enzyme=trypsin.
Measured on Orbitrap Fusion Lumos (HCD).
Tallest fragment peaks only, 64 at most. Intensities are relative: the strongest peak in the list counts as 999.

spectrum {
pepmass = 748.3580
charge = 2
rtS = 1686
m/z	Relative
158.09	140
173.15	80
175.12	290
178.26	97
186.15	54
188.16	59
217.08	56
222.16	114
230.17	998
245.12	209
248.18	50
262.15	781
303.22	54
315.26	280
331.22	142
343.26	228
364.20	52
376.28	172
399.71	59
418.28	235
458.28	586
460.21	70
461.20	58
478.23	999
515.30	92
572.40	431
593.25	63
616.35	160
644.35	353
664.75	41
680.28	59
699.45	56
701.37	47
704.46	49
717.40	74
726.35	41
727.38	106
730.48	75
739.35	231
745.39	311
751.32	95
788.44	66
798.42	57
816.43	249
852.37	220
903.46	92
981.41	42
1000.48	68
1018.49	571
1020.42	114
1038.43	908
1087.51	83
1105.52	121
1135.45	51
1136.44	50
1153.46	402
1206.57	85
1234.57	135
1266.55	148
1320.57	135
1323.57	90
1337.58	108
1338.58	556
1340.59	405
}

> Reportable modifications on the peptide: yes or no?
Yes: a TMT 6/10/11-plex tag on the N-terminus.

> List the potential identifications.
[TMT6plex]-IDGETASDSESR
Confidence: confident, 99%

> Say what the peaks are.
158.09: y1-NH3, 175.12: y1, 217.08: int. SE, 230.17: cleaved tag, 245.12: y2-NH3, 262.15: y2, 315.26: a1, 343.26: b1, 458.28: b2, 460.21: y4-H2O, 461.20: y4-NH3, 478.23: y4, 515.30: b3, 593.25: y5, 616.35: a4, 644.35: b4, 680.28: y6, 717.40: a5, 727.38: b5-H2O, 739.35: parent-H2O²⁺, 745.39: b5, 751.32: y7, 788.44: a6, 798.42: b6-H2O, 816.43: b6, 852.37: y8, 903.46: b7, 981.41: y9, 1000.48: b8-H2O, 1018.49: b8, 1020.42: y10-H2O, 1038.43: y10, 1087.51: b9-H2O, 1105.52: b9, 1135.45: y11-H2O, 1136.44: y11-NH3, 1153.46: y11, 1206.57: a10, 1234.57: b10

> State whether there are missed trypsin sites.
The peptide contains none.